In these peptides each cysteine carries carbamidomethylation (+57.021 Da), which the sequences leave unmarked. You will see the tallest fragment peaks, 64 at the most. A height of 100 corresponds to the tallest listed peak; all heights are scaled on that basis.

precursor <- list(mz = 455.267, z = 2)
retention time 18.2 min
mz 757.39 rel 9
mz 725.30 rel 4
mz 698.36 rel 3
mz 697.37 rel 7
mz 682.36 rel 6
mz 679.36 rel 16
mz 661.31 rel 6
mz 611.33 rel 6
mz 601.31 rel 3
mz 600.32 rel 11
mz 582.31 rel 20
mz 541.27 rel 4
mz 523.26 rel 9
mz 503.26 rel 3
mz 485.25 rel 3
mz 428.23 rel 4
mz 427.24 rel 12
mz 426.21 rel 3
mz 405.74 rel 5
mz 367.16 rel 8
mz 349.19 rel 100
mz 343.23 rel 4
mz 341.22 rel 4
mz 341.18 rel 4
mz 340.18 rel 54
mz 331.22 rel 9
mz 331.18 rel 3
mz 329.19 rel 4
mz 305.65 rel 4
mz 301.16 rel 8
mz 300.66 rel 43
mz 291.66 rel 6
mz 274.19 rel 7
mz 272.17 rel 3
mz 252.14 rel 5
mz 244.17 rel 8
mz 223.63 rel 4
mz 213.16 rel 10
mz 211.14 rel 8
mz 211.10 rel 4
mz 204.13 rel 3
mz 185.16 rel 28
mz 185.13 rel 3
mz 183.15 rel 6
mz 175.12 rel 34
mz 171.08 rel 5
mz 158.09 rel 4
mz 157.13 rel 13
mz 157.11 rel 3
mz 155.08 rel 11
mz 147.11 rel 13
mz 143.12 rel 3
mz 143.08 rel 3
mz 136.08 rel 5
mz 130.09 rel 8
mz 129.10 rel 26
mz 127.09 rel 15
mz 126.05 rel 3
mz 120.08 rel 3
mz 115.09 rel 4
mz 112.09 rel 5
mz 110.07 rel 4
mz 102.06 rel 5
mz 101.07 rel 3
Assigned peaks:
m/z 175.12: y(1)+ +R
m/z 331.22: y(2)+ +R
m/z 503.26: y(4)+ +GN(+0.98)
m/z 252.14: y(4)++
m/z 600.32: y(5)+ +P
m/z 300.66: y(5)++
m/z 697.37: y(6)+ +P
m/z 349.19: y(6)++
m/z 405.74: y(7)++ +L
m/z 213.16: b(2)+ +VL
m/z 157.11: y(1)-H2O+
m/z 158.09: y(1)-NH3+
m/z 428.23: y(3)-H2O+
m/z 485.25: y(4)-H2O+
m/z 185.16: a(2)+
m/z 127.09: int PG-CO
m/z 155.08: int PG
m/z 183.15: int LP-CO
m/z 211.14: int LP
m/z 367.16: int PPGN(+0.98)
m/z 426.21: int PGN(+0.98)R
m/z 523.26: int PPGN(+0.98)R
m/z 112.09: immonium R-NH3
Proposed peptides:
- VLPPGN(+0.98)RR (prob. 65%)
Measured neutral mass: 908.519 Da

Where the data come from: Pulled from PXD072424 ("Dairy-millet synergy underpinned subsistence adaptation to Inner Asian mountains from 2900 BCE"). The biological source of the sample is Homo sapiens. Recorded for this sample: material: dental calculus; extract: EDTA demineralization, FASP tryptic digest. Proteolysis: trypsin. MS/MS acquired on Q Exactive HF.